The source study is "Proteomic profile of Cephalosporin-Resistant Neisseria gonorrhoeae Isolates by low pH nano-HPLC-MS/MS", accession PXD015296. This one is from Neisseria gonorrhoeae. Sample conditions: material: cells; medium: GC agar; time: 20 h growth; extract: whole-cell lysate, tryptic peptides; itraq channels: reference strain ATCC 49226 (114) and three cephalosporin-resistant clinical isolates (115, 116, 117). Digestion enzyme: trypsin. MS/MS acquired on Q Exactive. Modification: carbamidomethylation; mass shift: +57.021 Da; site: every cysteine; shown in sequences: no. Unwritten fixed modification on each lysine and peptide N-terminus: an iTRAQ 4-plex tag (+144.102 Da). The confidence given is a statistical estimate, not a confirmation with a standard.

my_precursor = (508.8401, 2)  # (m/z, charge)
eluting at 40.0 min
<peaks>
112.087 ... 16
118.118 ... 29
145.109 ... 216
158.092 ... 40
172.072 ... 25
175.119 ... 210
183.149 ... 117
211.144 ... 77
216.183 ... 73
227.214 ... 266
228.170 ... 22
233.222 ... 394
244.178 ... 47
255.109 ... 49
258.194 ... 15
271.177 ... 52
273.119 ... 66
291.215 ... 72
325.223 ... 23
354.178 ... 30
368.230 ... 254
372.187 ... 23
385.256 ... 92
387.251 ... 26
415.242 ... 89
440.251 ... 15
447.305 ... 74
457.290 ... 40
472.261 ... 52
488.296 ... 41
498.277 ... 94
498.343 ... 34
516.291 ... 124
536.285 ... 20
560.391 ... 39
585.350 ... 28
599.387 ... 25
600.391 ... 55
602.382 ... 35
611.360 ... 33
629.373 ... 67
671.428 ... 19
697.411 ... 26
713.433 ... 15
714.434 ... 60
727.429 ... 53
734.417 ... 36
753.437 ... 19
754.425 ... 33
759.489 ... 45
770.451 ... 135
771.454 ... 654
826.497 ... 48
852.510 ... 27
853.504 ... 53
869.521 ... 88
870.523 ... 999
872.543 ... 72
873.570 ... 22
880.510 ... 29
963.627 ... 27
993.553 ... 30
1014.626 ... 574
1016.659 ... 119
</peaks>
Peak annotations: y1 +K (291.215) | y3 +GV (447.305) | y4 +I (560.391) | y6 +AQ (759.489) | b1 +L (258.194) | b3 +AQ (457.290) | y5-NH3 (671.428) | intact tag (145.109)
Match: LAQIGVK
Posterior probability: 0.90
Alternative assignments: none
Modified residues: only the fixed ones
Chemical formula: C41[13C]6H85N11[15N]2O11
Calculated monoisotopic mass: 1015.6634 Da
Precursor mass error: +2.3 ppm
Matched intensity: 8%
Cleavages seen: 4 of 6
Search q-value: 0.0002
Likely co-fragmented peptide: VGNTLPIR (2+, m/z 507.31): y1 (175.119) | y3 (385.256) | b3 (415.242) | y4 (498.343) | b4 (516.291) | y5 (599.387) | b5 (629.373) | y6 (713.433) | y7 (770.451)